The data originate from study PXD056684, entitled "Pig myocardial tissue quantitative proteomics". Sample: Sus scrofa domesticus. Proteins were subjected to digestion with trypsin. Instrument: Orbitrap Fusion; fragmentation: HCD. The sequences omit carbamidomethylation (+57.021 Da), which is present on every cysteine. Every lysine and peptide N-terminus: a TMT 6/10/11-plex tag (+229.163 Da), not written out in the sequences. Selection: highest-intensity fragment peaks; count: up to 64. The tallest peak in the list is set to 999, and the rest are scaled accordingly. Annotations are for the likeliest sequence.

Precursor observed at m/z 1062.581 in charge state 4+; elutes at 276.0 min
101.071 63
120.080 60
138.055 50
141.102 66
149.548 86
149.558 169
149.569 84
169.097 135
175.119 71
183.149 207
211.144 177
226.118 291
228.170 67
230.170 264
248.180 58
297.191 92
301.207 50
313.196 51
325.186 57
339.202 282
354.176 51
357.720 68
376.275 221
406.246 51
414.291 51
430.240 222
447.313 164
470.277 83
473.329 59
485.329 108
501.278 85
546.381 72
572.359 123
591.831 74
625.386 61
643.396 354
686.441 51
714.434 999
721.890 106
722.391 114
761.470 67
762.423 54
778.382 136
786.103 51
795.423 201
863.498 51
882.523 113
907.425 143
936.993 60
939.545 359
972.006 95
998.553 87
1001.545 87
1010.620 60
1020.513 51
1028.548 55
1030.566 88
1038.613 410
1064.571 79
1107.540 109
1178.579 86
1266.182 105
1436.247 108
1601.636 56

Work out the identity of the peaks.
- y1 +R, 175.119
- y4 +PAS, 430.240
- y5 +A, 501.278
- y7 +NY, 778.382
- y8 +E, 907.425
- y9 +L, 1020.513
- y10 +S, 1107.540
- y11 +A, 1178.579
- y23²⁺, 1266.182
- y26²⁺ +PQD, 1436.247
- b1 +A, 301.207
- b2 +L, 414.291
- b3 +A, 485.329
- b4 +S, 572.359
- b5 +A, 643.396
- b6 +A, 714.434
- b8 +PA, 882.523
- b9 +G, 939.545
- b10 +V, 1038.613
- b5-H2O, 625.386
- a6, 686.441
- a10, 1010.620
- internal-AP-CO, 141.102
- internal-AP, 169.097
- internal-PL-CO, 183.149
- internal-PL, 211.144
- internal-QP, 226.118
- internal-LPN, 325.186
- internal-PLQ, 339.202
- internal-QPQ, 354.176
- Imm-Q, 101.071
- Imm-F, 120.080
- cleaved tag, 230.170

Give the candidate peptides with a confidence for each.
ALASAAPAGVPLQPQDLEFTRLPNGLVIASLENYAPASR 0.99

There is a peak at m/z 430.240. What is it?
For m/z 430.240, the assignment is y4: the last 4 residues (PASR), charge 1+.